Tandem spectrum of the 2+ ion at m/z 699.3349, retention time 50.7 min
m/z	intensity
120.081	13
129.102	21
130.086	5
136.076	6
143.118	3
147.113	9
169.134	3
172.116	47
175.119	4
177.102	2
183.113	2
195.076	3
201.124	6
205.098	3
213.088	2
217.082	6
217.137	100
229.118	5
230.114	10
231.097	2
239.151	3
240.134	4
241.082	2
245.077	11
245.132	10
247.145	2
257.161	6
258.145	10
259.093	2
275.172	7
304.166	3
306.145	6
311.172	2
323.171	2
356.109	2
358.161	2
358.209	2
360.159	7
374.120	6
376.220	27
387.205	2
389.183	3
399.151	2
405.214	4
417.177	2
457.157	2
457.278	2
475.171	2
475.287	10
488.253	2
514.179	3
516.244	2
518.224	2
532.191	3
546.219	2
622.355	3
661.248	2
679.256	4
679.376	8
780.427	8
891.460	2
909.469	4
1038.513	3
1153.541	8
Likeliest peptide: MIDEETGFVTQK
Confidence in the match: 0.99
Chemical formula: C60H96N14O22S | Intensity explained: 76% | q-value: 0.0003 | From protein: Uncharacterized protein (TDE_2244, Q73KH4) | Precursor neutral mass: 1396.655 Da | Order not fixed by the main ion series: M1-I2
Peak labels: 147.113 y1, 275.172 y2, 376.220 y3, 475.287 y4, 622.355 y5, 679.376 y6, 780.427 y7, 909.469 y8, 1038.513 y9, 1153.541 y10, 245.132 b2, 360.159 b3, 129.102 y1-H2O, 130.086 y1-NH3, 257.161 y2-H2O, 258.145 y2-NH3, 358.209 y3-H2O, 457.278 y4-H2O, 891.460 y8-H2O, 217.137 a2, 177.102 int(GF-CO), 183.113 int(VT-H2O), 201.124 int(VT), 205.098 int(GF), 213.088 int(ET-H2O), 217.082 int(DE-CO), 229.118 int(ID), 230.114 int(TQ), 231.097 int(ET), 241.082 int(EE-H2O), 245.077 int(DE), 247.145 int(FV), 259.093 int(EE), 304.166 int(GFV), 306.145 int(TGF), 356.109 int(DEE-H2O), 358.161 int(IDE), 374.120 int(DEE), 405.214 int(TGFV), 475.171 int(DEET), 120.081 F immonium

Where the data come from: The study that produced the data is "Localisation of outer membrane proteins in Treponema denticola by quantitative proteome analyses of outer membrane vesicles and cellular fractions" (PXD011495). The material is from Treponema denticola ATCC 35405. Sample details: strain: ATCC 35405. Digestion enzyme: trypsin. Instrument: Q Exactive; fragmentation: HCD.